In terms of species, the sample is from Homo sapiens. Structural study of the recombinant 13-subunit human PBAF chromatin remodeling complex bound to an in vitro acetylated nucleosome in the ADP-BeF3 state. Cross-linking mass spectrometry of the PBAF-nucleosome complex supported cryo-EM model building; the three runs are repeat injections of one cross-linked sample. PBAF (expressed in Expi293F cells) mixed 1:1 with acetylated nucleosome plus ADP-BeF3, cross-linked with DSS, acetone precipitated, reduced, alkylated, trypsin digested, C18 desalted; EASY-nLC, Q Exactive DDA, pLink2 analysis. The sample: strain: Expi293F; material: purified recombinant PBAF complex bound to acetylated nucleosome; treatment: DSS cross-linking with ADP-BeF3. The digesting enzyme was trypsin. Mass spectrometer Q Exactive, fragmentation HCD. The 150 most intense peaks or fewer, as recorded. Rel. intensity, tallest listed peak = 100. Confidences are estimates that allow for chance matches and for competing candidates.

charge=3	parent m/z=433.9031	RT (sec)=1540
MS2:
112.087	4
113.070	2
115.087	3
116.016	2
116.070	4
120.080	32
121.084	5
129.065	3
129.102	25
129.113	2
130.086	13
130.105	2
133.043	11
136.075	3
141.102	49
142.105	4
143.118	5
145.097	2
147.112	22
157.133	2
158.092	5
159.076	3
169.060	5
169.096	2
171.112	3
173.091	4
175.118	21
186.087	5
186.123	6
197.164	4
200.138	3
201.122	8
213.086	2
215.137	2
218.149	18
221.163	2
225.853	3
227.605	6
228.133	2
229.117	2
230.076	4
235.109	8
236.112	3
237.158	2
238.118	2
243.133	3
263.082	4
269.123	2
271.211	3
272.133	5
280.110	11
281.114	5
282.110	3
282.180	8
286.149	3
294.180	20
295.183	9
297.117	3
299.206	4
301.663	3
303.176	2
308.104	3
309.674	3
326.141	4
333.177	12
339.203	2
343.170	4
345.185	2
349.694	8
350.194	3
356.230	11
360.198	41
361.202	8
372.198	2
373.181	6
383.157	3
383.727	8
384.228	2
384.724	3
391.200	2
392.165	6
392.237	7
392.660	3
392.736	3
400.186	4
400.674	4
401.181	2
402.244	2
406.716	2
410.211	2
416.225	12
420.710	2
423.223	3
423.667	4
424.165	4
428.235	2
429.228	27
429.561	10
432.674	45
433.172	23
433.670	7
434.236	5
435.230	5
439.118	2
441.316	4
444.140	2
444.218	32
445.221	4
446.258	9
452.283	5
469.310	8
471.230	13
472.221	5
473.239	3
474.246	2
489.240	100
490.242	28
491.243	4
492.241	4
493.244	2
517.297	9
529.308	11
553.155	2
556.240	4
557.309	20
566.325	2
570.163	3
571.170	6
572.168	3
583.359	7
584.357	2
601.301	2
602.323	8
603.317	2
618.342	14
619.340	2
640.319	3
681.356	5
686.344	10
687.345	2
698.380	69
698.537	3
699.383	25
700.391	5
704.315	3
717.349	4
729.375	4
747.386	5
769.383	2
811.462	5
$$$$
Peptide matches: {"K[Carbamidomethyl]LGINDIEGQR": "tentative", "[Carbamidomethyl]-KLGINDIEGQR": "speculative"}
Neutral mass: 1298.687 Da
Ion assignments, taking the likeliest candidate: y4 (489.240); b6 (698.380); b2-18^2 (141.102); y3 (360.198); y4+i (490.242); b6+i (699.383); y1 (175.118); y4-18 (471.230); b3 (356.230); b2-17 (282.180); internal-DI-28 (201.122); y5 (602.323); b4 (469.310); b6^2 (349.694); y3+i (361.202); b5 (583.359); internal-LG-28 (143.118); b6+2i (700.391); y1-17 (158.092); b4-17 (452.283); internal-GQ (186.087); b7 (811.462); b6-17 (681.356); y3-17 (343.170); a4 (441.316); internal-ND (230.076); imm R-17 (112.087); y4+2i (491.243); y6 (717.349); b2 (299.206); y5^2 (301.663); b6^2+i (350.194); y2-17 (286.149); internal-IN-28 (200.138); internal-IE (243.133); a2 (271.211); internal-LG (171.112); b3-17 (339.203); b5+i (584.357); y10^3 (372.198); internal-DI (229.117); y2 (303.176); b5-17 (566.325); imm R (129.113); internal-IN (228.133); internal-IE-28 (215.137)